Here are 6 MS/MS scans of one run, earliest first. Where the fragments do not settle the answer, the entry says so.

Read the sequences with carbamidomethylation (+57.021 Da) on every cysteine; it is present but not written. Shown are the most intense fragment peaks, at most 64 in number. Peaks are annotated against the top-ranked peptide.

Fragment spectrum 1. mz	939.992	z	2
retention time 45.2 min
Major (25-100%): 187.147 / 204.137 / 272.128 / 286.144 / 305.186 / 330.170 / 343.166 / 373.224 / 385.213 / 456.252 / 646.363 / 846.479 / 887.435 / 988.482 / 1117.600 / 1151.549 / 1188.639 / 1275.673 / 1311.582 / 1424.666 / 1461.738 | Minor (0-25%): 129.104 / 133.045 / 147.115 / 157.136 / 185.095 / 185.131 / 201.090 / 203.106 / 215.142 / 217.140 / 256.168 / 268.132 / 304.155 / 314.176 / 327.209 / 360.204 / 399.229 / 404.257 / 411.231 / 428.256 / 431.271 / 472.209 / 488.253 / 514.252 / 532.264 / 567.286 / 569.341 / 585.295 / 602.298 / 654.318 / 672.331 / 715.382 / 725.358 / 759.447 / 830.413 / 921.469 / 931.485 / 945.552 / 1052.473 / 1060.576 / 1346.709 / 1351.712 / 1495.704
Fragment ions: {"y1 +K": 147.115, "y2 +G": 204.137, "y3 +T": 305.186, "y4 +V": 404.257, "y6 +NQ": 646.363, "y7 +L": 759.447, "y8 +S": 846.479, "y9 +V": 945.552, "y10 +D": 1060.576, "y11 +G": 1117.600, "y12 +A": 1188.639, "y13 +S": 1275.673, "y14 +A": 1346.709, "y15 +D": 1461.738, "b2 +TT": 203.106, "b3 +T": 304.155, "b5 +ID": 532.264, "y1-H2O": 129.104, "b2-H2O": 185.095, "b3-H2O": 286.144, "b4-H2O": 399.229, "b6-H2O": 585.295, "b7-H2O": 672.331, "int(TI-CO)": 187.147, "int(TI)": 215.142, "int(GDV)": 272.128, "int(TID)": 330.170, "int(AGDV)": 343.166}
Possible sequences:
#1 TTTIDASAGDVSLNQVTGK with an M+1 precursor (confidence 0.99)
Mods: none

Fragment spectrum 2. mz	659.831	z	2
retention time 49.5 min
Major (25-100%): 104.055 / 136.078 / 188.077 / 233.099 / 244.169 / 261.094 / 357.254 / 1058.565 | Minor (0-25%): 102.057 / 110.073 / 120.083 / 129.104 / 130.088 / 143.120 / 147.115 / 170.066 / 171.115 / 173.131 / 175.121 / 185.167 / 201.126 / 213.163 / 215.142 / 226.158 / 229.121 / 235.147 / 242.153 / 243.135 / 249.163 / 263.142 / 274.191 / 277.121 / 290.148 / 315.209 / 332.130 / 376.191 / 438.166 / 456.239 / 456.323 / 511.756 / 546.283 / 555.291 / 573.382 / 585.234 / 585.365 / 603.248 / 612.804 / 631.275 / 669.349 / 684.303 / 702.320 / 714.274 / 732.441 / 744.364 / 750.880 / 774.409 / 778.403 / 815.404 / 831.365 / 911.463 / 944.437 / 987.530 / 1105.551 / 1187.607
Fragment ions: {"y1 +K": 147.115, "y2 +P": 244.169, "y3 +L": 357.254, "y4 +V": 456.323, "y5 +E": 585.365, "y6 +F": 732.441, "y9 +D[-18.0106]GT": 987.530, "y10 +A": 1058.565, "y11 +E": 1187.607, "b2 +ME": 261.094, "b3 +A": 332.130, "y1-H2O": 129.104, "y1-NH3": 130.088, "y2-H2O": 226.158, "a2": 233.099, "int(VL-CO)": 185.167, "int(EV-CO)": 201.126, "int(VL)": 213.163, "int(EV)": 229.121, "int(FE)": 277.121, "int(FEV)": 376.191, "imm E": 102.057, "imm M": 104.055, "imm F": 120.083}
Possible sequences:
#1 MEAD[-18.0106]GTFEVLPK (confidence 0.45)
#2 MEADGT[-18.0106]FEVLPK (confidence 0.45)
These differ only in where the modification sits.

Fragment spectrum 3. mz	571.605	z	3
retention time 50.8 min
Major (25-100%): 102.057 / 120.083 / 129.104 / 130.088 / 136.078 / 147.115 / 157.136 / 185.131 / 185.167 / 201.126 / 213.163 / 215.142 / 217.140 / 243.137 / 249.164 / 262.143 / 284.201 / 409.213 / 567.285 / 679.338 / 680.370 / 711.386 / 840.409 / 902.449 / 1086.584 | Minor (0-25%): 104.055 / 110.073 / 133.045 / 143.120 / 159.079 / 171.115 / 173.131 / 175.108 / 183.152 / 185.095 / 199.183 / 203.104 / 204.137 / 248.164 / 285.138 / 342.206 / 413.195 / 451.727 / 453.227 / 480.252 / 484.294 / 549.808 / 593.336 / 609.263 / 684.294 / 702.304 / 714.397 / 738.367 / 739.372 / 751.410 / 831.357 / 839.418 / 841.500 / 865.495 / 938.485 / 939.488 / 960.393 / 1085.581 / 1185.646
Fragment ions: {"y1 +K": 147.115, "y2 +D": 262.143, "y3 +F": 409.213, "y4 +A": 480.252, "y5 +S": 567.285, "y6 +L": 680.370, "y7 +A": 751.410, "b2 +FH": 285.138, "b3 +Q": 413.195, "b7": 831.357, "b8 +E": 960.393, "y1-H2O": 129.104, "y1-NH3": 130.088, "imm E": 102.057, "imm M": 104.055, "imm H": 110.073, "imm F": 120.083}
Possible sequences:
#1 FHQMSAEEALSAFDK with an M+2 precursor (confidence 0.99)
Mods: none

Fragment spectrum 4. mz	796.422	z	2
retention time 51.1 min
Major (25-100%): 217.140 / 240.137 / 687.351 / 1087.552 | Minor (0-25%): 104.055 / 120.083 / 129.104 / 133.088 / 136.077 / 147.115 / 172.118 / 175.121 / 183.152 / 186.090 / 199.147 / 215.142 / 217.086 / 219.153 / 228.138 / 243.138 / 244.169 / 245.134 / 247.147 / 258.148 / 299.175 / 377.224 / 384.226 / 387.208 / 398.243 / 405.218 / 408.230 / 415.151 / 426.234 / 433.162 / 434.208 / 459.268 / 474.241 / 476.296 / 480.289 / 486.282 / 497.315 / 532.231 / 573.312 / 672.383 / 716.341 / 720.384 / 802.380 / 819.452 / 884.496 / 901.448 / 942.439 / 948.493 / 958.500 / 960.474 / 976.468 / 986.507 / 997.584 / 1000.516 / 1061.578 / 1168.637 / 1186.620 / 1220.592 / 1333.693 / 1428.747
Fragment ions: {"y1 +R": 175.121, "y4 +GSD": 434.208, "y7 +PGV": 687.351, "y8 +D": 802.380, "y9 +V": 901.448, "y10 +V": 1000.516, "y11 +S": 1087.552, "y12 +V": 1186.620, "y13 +F": 1333.693, "b3 +GTV": 258.148, "b4 +F": 405.218, "b3-H2O": 240.137, "b4-H2O": 387.208, "b5-H2O": 486.282, "b6-H2O": 573.312, "b7-H2O": 672.383, "a4": 377.224, "int(VV)": 199.147, "int(VF-CO)": 219.153, "int(VF)": 247.147, "imm F": 120.083}
Possible sequences:
#1 GTVFVSVVDPGVGSDR with an M+1 precursor (confidence 0.99)
Mods: none

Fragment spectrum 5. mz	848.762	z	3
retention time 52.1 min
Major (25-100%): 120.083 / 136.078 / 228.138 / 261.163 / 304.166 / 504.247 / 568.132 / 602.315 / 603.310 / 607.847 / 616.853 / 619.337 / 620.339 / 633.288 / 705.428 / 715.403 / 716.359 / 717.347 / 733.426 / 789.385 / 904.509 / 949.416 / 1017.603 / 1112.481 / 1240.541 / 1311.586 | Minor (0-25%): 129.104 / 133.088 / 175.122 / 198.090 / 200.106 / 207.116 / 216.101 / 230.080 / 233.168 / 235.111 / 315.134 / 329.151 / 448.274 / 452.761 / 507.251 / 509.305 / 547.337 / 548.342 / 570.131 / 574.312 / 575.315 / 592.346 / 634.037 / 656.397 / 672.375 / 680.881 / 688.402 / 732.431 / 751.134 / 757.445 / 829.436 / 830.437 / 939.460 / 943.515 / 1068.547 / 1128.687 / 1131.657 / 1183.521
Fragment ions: {"y1 +R": 175.122, "y2 +E": 304.166, "y4 +AE": 504.247, "y5 +E": 633.288, "y7 +GV": 789.385, "y8 +C": 949.416, "y9 +Y": 1112.481, "y10 +A": 1183.521, "y11 +G": 1240.541, "y12 +A": 1311.586, "b6": 656.397, "b7 +T": 757.445, "b8 +F": 904.509, "b8++": 452.761, "b9 +I": 1017.603, "b9++": 509.305, "b10 +N": 1131.657, "b11++ +T": 616.853, "b13++ +AG": 680.881, "b11-H2O++": 607.847, "int(NT-H2O)": 198.090, "int(AGA)": 200.106, "int(AY-CO)": 207.116, "int(NT)": 216.101, "int(IN)": 228.138, "int(FI-CO)": 233.168, "int(AY)": 235.111, "int(FI)": 261.163, "imm F": 120.083, "imm Y": 136.078}
Possible sequences:
#1 FGRPVVTFINTAGAYCGVEAEER with an M+1 precursor (confidence 0.99)
Mods: only the fixed ones

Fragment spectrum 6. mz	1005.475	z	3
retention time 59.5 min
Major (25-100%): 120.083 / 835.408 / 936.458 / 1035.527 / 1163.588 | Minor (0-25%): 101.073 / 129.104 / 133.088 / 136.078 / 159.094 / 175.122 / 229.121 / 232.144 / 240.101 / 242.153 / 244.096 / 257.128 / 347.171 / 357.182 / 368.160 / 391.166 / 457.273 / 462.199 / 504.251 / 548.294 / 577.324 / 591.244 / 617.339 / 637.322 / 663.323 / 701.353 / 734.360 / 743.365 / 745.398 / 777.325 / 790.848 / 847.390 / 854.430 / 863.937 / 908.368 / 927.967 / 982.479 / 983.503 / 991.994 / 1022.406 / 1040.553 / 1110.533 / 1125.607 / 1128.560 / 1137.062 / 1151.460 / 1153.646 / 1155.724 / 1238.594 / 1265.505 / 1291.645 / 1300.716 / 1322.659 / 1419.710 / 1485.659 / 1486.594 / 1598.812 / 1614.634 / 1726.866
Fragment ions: {"y1 +R": 175.122, "y2 +G": 232.144, "y3 +D": 347.171, "y4 +D": 462.199, "y5 +E": 591.244, "y6 +W": 777.325, "y7 +M": 908.368, "y8 +N": 1022.406, "y9 +E": 1151.460, "y10 +N": 1265.505, "y13 +EGY": 1614.634, "b9": 1040.553, "b10 +L": 1153.646, "b10++": 577.324, "b11 +F": 1300.716, "b19-NH3++": 1110.533, "imm F": 120.083, "imm Y": 136.078, "imm W": 159.094}
Possible sequences:
#1 VATLKPDEWLFVEGYNENMWEDDGR with an M+1 precursor (confidence 0.99)
Mods: none

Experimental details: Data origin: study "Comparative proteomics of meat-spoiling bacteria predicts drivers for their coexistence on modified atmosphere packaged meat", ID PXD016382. Recorded for this sample: material: bacterial cells; medium: meat simulation medium; time: exponential growth phase. The protein sample was treated with trypsin for digestion. These are HCD spectra acquired on Q Exactive HF-X.